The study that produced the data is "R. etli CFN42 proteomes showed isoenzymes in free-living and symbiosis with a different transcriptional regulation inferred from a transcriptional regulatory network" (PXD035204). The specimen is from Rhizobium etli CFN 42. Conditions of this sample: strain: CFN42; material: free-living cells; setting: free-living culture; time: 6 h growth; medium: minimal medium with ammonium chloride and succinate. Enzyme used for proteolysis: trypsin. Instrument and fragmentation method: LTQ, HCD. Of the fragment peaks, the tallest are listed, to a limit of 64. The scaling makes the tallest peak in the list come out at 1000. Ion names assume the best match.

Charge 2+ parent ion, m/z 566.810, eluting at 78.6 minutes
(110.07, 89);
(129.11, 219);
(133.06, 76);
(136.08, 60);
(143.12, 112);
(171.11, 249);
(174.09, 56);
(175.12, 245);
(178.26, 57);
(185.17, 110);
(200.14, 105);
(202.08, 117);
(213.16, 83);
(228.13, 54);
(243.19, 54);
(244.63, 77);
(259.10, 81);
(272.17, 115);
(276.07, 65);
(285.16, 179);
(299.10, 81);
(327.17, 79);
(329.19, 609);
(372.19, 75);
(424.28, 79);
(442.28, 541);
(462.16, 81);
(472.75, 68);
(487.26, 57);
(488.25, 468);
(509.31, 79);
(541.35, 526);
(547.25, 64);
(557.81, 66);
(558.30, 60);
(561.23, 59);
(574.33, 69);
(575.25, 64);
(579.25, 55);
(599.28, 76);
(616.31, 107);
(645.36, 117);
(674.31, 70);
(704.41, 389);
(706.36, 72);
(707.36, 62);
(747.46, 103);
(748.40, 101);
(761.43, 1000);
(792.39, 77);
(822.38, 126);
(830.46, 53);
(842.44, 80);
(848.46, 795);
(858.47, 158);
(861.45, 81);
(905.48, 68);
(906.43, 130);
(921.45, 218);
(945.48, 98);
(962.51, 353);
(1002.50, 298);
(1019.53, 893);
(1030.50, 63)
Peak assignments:
- 175.12: y1+
- 272.17: y2+
- 329.19: y3+
- 442.28: y4+
- 541.35: y5+
- 704.41: y6+
- 761.43: y7+
- 848.46: y8+
- 962.51: y9+
- 1019.53: y10+
- 171.11: b2+
- 285.16: b3+
- 372.19: b4+
- 861.45: b9+
- 830.46: y8-H2O+
- 945.48: y9-NH3+
- 472.75: y9-H2O++
- 1002.50: y10-NH3+
- 575.25: b6-NH3+
- 674.31: b7-NH3+
- 143.12: a2+
- 557.81: prec-H2O++
- 558.30: prec-NH3++
- 174.09: int. NS-CO
- 185.17: int. VL-CO
- 202.08: int. NS
- 213.16: int. VL
- 259.10: int. GNS
- 136.08: immonium Y
Match: LGNSGYVLGPR
Estimated probability: 99%
Modifications: none
Elemental formula: C50H81N15O15
Calculated mass: 1131.6037 Da
Matched intensity: 68%
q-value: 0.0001
From protein: Hypothetical conserved protein (RHE_PE00283, Q2K0S2)
Location: 150-160
Protein's organism: Rhizobium etli
Precursor neutral mass: 1131.605 Da